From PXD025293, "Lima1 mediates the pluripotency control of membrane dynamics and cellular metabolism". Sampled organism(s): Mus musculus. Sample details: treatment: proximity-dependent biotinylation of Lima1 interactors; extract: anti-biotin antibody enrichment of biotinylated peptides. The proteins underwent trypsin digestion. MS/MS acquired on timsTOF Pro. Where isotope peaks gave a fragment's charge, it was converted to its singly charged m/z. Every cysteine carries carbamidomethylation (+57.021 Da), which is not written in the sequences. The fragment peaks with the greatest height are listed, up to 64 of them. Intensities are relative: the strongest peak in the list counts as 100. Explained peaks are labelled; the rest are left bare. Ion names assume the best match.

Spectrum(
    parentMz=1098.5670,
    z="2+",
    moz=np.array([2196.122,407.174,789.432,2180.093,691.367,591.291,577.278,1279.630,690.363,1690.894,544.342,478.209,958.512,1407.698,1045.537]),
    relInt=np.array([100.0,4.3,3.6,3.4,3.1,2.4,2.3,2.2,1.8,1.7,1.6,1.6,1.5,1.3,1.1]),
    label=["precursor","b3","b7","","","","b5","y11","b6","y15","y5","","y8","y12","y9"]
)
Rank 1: VCFVALVQSFSHYNIVGQK [confident]
Modifications: only the fixed ones
Elemental formula: C101H154N26O27S
Calculated mass: 2195.1197 Da
Precursor mass error: -0.1 ppm
Matched intensity: 92%
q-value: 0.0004
Protein: Elongator complex protein 6 (Elp6, Q8BK75)
Protein positions: 49-67
Neutral mass: 2195.119 Da